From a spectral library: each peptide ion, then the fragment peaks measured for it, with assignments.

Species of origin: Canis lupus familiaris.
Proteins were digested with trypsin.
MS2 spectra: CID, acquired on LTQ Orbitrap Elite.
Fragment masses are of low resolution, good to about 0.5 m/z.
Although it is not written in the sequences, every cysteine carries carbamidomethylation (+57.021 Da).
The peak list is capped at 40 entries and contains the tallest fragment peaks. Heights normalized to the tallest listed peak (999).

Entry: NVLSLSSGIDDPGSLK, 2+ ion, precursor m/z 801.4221
327.25	198	b3
414.38	169	b4
501.38	574	y5
509.56	248	b5-H2O
614.52	324	b6
616.50	424	y6
637.37	194	?
685.92	286	?
695.20	674	y14++
721.56	439	?
731.51	999	y7
739.49	268	?
740.61	307	b8-H2O
742.23	176	?
744.59	165	y15++
753.87	224	?
759.29	260	?
761.43	493	?
763.19	190	?
770.39	543	?
773.78	199	?
774.70	414	?
783.64	959	?
792.02	366	?
793.02	176	?
818.79	175	?
819.75	182	?
844.70	405	y8
854.77	177	b9-NH3
871.76	209	b9
901.59	717	y9
902.75	211	y9 isotope
986.61	304	b10
988.76	860	y10
1019.70	182	?
1075.85	622	y11
1076.76	175	y11 isotope
1101.77	410	b11
1188.91	225	y12
1276.81	196	?
Estimated confidence: 0.99